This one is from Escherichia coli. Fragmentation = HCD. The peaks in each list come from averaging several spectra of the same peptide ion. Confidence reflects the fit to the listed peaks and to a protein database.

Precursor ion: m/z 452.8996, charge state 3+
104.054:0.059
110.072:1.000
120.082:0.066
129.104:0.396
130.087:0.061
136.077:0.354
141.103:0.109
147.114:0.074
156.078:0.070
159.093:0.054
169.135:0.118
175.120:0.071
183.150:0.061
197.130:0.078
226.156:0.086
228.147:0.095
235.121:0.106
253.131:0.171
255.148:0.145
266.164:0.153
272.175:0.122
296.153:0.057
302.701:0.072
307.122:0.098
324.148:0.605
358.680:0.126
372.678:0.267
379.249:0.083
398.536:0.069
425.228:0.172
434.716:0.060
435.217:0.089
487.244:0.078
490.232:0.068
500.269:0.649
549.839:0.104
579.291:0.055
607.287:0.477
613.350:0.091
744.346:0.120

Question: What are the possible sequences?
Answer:
1. RESYAHLPMPR, probability 0.99

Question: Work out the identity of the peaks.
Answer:
104.054: M immonium
110.072: H immonium
136.077: Y immonium
175.120: y(1)
255.148: y(2)-NH3
272.175: y(2)
372.678: b(6)^2
500.269: y(4)
579.291: a(5)
607.287: b(5)
613.350: y(5)
744.346: b(6)

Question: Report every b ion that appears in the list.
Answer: b5 and b6.

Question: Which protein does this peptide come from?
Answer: Metalloprotease TldD (tldD, P0AGG8), residues 352 to 362.

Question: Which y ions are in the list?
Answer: y1, y2, y4 and y5.